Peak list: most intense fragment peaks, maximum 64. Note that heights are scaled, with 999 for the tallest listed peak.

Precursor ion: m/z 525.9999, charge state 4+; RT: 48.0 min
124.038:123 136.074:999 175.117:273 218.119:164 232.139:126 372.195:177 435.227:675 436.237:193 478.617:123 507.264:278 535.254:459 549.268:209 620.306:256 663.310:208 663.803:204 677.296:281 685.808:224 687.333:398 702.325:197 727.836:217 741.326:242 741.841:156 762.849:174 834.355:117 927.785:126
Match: RGASYYNC(cam)RPGAQANPYR, 90%
Modified residues: carbamidomethylation on C8 | Theoretical neutral mass: 2099.9708 Da | Precursor mass error: -0.1 ppm | Share of listed intensity explained: 64% | Backbone bonds with an ion: 8 of 17 | Neutral mass: 2099.970 Da
Annotation:
136.074	imm. Y
175.117	y_1
218.119	y_3++
372.195	b_4
435.227	y_3
507.264	a_5
535.254	b_5
549.268	y_4
620.306	y_5
677.296	b_12++
702.325	y_12++
741.326	b_13++

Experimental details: RNA-centric pull-down of plant proteins with RNA fragment baits; proteomic LC-MS/MS on an Orbitrap Exploris 480. Digest: trypsin. Precursors were fragmented using HCD; instrument: Orbitrap Exploris 480.